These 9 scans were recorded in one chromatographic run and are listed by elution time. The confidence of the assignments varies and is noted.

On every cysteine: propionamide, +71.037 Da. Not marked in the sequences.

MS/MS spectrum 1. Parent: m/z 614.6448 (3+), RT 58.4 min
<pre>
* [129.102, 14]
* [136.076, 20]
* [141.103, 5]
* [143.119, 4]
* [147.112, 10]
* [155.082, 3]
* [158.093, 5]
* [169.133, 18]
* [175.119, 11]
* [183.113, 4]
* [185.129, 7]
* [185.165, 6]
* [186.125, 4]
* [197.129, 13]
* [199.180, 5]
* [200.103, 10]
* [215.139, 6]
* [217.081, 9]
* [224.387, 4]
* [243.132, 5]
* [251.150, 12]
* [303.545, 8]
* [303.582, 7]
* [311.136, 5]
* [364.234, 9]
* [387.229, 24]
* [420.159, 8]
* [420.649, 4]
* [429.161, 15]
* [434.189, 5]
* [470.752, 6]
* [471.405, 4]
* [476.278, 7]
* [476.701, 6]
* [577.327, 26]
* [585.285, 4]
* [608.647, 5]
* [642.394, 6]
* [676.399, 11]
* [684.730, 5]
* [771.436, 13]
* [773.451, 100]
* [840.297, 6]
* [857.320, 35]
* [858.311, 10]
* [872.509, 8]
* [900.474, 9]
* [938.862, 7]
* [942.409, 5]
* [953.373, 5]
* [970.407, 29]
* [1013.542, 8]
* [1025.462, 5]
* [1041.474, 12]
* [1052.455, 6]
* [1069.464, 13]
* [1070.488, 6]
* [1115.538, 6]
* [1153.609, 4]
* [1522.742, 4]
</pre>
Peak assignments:
773.451 → y7
857.320 → b7
970.407 → b8
577.327 → y5
387.229 → y7^2+
169.133 → int VP-CO
1069.464 → b9
197.129 → int VP
1041.474 → a9
175.119 → y1
676.399 → y6
200.103 → int QA
872.509 → y8
476.278 → y4
840.297 → b7-NH3
1052.455 → b9-NH3
608.647 → precursor-H2O^3+
953.373 → b8-NH3
158.093 → a2
942.409 → a8
Assignment: QGCFQAEIVPVTTTVR plus a sodium ion in place of a proton (+21.982 Da), site not determined (confidence 0.40); anything else (confidence 0.60)

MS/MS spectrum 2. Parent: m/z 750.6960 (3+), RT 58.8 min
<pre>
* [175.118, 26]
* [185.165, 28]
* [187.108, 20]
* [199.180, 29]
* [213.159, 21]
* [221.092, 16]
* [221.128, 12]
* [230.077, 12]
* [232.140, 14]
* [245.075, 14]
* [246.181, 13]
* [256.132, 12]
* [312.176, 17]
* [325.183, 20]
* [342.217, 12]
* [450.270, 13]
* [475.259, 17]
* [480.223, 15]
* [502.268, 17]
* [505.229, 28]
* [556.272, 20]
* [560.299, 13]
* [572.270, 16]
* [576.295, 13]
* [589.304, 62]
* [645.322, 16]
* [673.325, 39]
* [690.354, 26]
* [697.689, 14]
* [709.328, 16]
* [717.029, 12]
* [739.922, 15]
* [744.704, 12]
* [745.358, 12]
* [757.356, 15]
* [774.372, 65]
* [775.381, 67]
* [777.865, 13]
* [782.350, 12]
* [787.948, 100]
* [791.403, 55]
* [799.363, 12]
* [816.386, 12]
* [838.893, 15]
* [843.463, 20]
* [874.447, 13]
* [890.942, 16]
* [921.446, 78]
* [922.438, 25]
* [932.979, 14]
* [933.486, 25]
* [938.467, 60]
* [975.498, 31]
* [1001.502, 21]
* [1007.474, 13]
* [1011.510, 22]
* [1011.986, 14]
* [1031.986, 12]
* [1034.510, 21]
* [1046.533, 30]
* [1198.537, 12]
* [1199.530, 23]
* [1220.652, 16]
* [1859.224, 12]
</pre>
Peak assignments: nothing assigned
Assignment: no peptide assigned

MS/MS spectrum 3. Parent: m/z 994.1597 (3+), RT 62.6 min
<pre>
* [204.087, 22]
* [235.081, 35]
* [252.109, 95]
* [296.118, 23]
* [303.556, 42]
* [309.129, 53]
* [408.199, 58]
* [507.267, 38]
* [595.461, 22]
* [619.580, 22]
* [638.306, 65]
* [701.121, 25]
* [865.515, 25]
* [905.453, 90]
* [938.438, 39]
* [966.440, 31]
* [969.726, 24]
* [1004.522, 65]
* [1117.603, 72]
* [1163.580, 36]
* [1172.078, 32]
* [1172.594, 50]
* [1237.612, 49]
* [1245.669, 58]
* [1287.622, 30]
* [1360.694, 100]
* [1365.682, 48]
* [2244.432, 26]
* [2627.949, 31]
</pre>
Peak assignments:
1360.694 → y14
252.109 → b2
905.453 → y10
1117.603 → y12
1004.522 → y11
638.306 → b6
408.199 → b4
1245.669 → y13
309.129 → b3
1237.612 → y24^2+
507.267 → b5
1163.580 → b11
235.081 → b2-NH3
1172.078 → y23^2+
Assignment: NHGVVMPDANKENTLN(+0.98)QLVGAAFGAAGQR (confidence 0.80); NHGVVMPDANKENTLNQ(+0.98)LVGAAFGAAGQR (confidence 0.05); anything else (confidence 0.15)

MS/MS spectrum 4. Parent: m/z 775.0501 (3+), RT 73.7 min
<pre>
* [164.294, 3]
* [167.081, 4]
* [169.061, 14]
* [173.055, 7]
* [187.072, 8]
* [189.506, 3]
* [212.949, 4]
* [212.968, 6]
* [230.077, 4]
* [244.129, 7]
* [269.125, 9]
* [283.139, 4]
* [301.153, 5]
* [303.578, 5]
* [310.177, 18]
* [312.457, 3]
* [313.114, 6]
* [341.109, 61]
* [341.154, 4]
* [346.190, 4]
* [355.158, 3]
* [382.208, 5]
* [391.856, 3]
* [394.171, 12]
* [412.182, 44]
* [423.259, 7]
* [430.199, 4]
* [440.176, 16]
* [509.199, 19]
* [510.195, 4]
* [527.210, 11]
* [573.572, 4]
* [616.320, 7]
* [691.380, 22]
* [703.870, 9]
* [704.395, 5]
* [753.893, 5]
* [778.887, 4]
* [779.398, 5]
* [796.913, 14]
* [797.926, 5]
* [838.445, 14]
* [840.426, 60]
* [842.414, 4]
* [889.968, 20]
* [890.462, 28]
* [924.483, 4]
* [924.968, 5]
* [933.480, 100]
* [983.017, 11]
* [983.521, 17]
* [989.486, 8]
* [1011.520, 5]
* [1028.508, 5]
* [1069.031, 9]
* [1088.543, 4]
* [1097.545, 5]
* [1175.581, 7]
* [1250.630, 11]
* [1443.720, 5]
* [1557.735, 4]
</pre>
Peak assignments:
933.480 → y16^2+
341.109 → b4-H2O
840.426 → y14^2+
890.462 → y15^2+ M+1
691.380 → y6
889.968 → y15^2+
310.177 → y2
983.521 → y17^2+ M+1
440.176 → b5-H2O
169.061 → b2-H2O
838.445 → y7
796.913 → y13^2+
1250.630 → y11
527.210 → b6-H2O
983.017 → y17^2+
703.870 → y12^2+
1069.031 → y19^2+
269.125 → int PGN
187.072 → b2
244.129 → int GVS
173.055 → int GN(+0.98)
423.259 → y3
1011.520 → y18^2+
382.208 → int PGNL
924.968 → y16-NH3^2+
1097.545 → y20^2+
1088.543 → y20-H2O^2+
230.077 → int GN(+0.98)G
924.483 → y16-H2O^2+
346.190 → y6^2+
Assignment: EGN(+0.98)GVSVSWRPSVEFPGNLYK (confidence 0.90)

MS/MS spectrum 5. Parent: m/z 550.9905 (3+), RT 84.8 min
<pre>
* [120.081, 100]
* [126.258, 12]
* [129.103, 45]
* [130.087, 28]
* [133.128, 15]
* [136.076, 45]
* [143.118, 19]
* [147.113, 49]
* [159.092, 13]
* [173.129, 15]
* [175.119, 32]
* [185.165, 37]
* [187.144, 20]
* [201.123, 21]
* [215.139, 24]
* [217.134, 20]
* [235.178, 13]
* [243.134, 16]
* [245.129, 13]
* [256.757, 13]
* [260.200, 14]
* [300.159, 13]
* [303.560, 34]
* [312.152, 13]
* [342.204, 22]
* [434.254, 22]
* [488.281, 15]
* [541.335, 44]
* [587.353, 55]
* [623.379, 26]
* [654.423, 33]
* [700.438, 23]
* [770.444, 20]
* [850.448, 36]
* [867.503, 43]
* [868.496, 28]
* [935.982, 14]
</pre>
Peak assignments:
120.081 → immonium F
147.113 → y1
129.103 → y1-H2O
136.076 → immonium Y
541.335 → b5
867.503 → y7
654.423 → b6
130.087 → y1-NH3
623.379 → y5
215.139 → int LE-CO
342.204 → int LDI
434.254 → y7^2+
201.123 → int SL
770.444 → y6
217.134 → int PF-CO
243.134 → int LE
173.129 → int SL-CO
260.200 → y2
245.129 → int PF
300.159 → int ALD
Assignment: KALDILEPFLYSLK picked at isotope +1 (confidence 0.99)

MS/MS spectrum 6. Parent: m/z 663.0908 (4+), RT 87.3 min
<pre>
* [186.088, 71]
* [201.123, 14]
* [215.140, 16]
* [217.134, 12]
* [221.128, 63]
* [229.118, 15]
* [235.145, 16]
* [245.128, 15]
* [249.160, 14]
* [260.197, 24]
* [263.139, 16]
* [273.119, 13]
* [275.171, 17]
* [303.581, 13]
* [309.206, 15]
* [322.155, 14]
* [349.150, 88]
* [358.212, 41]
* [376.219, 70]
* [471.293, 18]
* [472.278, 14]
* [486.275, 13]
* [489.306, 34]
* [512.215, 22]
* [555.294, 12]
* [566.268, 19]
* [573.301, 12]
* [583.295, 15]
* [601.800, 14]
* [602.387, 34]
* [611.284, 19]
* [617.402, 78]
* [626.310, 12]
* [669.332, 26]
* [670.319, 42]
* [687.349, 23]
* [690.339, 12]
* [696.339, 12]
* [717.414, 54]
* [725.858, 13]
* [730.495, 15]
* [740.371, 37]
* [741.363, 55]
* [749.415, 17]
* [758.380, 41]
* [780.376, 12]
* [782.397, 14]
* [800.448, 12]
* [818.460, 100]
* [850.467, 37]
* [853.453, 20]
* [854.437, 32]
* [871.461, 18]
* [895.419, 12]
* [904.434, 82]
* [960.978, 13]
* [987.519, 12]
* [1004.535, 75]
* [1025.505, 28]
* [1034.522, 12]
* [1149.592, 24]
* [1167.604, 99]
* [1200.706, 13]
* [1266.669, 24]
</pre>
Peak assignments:
818.460 → y7
1167.604 → y9
349.150 → int YGQ
1004.535 → y8
186.088 → b2
376.219 → y3
741.363 → b8-NH3
717.414 → y6
670.319 → b7-NH3
358.212 → y3-H2O
758.380 → b8
740.371 → b8-H2O
602.387 → y5
489.306 → y4
854.437 → b9-NH3
669.332 → b7-H2O
1266.669 → y10
1149.592 → y9-H2O
687.349 → b7
512.215 → int YGQY
853.453 → b9-H2O
471.293 → y4-H2O
871.461 → b9
275.171 → y2
263.139 → int YV
235.145 → int YV-CO
215.140 → int LT
229.118 → int DL
245.128 → a3
472.278 → y4-NH3
201.123 → int DL-CO
273.119 → b3
1034.522 → b10
800.448 → y7-H2O
987.519 → y8-NH3
Assignment: ANSPFGLAIYGQYVYWTDLLTQK picked at isotope +1 (confidence 0.98)

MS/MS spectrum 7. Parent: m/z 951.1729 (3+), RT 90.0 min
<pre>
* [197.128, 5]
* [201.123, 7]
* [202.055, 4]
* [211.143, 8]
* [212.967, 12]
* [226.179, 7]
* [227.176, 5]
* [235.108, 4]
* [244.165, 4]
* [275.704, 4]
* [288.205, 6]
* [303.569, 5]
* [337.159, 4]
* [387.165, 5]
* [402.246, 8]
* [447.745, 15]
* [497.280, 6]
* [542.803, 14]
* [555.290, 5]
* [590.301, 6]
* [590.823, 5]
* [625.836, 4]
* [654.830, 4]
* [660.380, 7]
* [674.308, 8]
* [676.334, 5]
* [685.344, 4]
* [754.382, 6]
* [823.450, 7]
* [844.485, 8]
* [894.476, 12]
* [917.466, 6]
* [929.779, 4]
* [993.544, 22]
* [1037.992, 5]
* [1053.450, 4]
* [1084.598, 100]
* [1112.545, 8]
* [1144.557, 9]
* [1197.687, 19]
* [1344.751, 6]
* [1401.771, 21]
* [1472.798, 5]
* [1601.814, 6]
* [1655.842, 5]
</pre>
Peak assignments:
1084.598 → y9
993.544 → b10
1401.771 → y12
1197.687 → y10
447.745 → b9^2+
542.803 → y9^2+
894.476 → b9
402.246 → y3
844.485 → y7
1112.545 → b21^2+
211.143 → int PI
823.450 → b8
660.380 → b7
1344.751 → y11
288.205 → y2
497.280 → b10^2+
754.382 → b15^2+
1655.842 → y15-NH3
1472.798 → y13
590.823 → y10-NH3^2+
387.165 → int WAE
227.176 → int IL
235.108 → int YA
337.159 → b4
625.836 → b12^2+
Assignment: GHAAPILYAVWAEAGFLPE(+14.02)SELLNLR (confidence 0.85); anything else (confidence 0.15)

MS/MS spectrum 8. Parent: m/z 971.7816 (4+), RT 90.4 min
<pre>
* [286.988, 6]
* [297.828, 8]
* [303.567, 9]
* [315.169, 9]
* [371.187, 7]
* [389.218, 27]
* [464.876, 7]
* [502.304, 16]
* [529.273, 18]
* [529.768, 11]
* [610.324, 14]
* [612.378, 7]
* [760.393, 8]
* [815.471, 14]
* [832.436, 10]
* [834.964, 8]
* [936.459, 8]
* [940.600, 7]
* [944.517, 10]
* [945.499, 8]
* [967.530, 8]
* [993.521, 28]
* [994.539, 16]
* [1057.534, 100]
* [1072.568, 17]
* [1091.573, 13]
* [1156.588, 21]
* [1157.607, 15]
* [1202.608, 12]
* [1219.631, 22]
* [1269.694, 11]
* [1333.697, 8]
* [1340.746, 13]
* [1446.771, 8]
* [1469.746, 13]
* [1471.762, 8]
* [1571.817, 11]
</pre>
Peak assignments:
1057.534 → y9
389.218 → b3
1219.631 → b10
1156.588 → y10
529.273 → y9^2+
1072.568 → b9
502.304 → b4
815.471 → b7
1469.746 → y13
1340.746 → y12
1202.608 → b10-NH3
1269.694 → y11
944.517 → b8
315.169 → int SQV
Assignment: LQFILAEEQFILSQVALLEQVEALVPM(+15.99)LDSTHIK picked at isotope +2 (confidence 0.85); anything else (confidence 0.15)

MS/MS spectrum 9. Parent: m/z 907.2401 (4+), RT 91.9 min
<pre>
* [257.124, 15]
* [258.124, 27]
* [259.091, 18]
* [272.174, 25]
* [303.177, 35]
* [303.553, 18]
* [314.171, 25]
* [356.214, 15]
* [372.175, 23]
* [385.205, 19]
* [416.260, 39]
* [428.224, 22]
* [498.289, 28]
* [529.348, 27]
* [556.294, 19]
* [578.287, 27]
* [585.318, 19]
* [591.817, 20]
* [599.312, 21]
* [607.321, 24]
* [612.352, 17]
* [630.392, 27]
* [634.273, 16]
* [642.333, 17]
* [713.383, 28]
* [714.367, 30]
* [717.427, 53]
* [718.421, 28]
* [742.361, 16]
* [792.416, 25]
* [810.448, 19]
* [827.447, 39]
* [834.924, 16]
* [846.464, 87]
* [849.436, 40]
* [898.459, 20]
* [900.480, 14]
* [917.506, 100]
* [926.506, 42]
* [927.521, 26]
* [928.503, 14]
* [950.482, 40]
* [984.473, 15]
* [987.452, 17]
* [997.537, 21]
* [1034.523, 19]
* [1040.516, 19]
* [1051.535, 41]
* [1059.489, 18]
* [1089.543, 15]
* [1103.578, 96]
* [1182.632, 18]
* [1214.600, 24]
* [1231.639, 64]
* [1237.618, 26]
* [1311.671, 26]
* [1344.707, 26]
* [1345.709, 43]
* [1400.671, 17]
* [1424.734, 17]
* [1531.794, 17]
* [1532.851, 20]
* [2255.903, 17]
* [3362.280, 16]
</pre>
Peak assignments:
917.506 → y8
1103.578 → y9
846.464 → y7
1231.639 → y10
717.427 → y6
1345.709 → y11 M+1
926.506 → b9
827.447 → b8
416.260 → y3
303.177 → y2
714.367 → b7
498.289 → b5
529.348 → y4
630.392 → y5
258.124 → int AW
1344.707 → y11
1311.671 → b13
792.416 → y13-H2O^2+
314.171 → b3
607.321 → y10-H2O^2+
1214.600 → y10-NH3
372.175 → int LEE
428.224 → int WIQ
997.537 → b10
585.318 → b6
385.205 → b4
259.091 → int EE
1182.632 → b12
257.124 → int ANA
356.214 → int ELL
900.480 → y8-NH3
Assignment: LEAALSELVANAELLEELLAWIQWAESTLIQR picked at isotope +3 (confidence 0.98)

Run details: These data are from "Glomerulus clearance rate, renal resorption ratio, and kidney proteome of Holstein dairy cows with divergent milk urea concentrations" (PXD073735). The sample analysed here came from Bos taurus. Protease used: trypsin. The instrument in this experiment was Q Exactive HF.